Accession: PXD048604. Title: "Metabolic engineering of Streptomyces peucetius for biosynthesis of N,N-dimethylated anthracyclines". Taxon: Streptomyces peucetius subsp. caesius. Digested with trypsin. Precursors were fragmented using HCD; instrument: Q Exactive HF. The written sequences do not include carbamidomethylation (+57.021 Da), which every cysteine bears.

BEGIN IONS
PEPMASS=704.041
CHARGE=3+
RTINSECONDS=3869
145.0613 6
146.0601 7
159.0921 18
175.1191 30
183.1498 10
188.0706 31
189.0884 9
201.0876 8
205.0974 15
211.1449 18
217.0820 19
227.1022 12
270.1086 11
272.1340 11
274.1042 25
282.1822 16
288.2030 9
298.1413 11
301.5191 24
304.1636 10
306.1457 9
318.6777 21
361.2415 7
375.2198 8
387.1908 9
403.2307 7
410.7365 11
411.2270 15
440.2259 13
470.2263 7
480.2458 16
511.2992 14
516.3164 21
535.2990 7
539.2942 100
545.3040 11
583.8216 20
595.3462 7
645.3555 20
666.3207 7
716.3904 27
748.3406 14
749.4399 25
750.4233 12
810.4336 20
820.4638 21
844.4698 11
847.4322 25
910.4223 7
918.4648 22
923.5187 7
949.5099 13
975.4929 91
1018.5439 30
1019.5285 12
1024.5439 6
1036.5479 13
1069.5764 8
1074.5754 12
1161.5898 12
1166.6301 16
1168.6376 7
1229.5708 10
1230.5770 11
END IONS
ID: RDPAVPLAESVGAMAELVER
Assignment confidence: confident, 99%
Runners-up: none in contention
Formula: C90H152N26O30S; Species: Streptomyces peucetius
Assigned peaks:
| m/z | ion |
|---|---|
| 539.2942 | b5 |
| 975.4929 | y9 |
| 1018.5439 | b10-H2O |
| 175.1191 | y1 |
| 716.3904 | y6 |
| 749.4399 | b7 |
| 847.4322 | y7 |
| 918.4648 | y8 |
| 820.4638 | b8 |
| 318.6777 | b6²⁺ |
| 516.3164 | y4 |
| 645.3555 | y5 |
| 217.0820 | internal-ES |
| 211.1449 | internal-PL |
| 282.1822 | internal-PLA |
| 411.2270 | internal-PLAE |
| 511.2992 | a5 |
| 440.2259 | b4 |
| 949.5099 | b9 |
| 1036.5479 | b10 |
| 1161.5898 | y11 |
| 1074.5754 | y10 |
| 1019.5285 | b10-NH3 |
| 410.7365 | b8²⁺ |
| 272.1340 | b2 |
| 183.1498 | internal-PL-CO |
| 304.1636 | y2 |
| 189.0884 | internal-ES-CO |
| 387.1908 | internal-AESV |
| 201.0876 | internal-AE |
| 375.2198 | b7²⁺ |
| 403.2307 | y3 |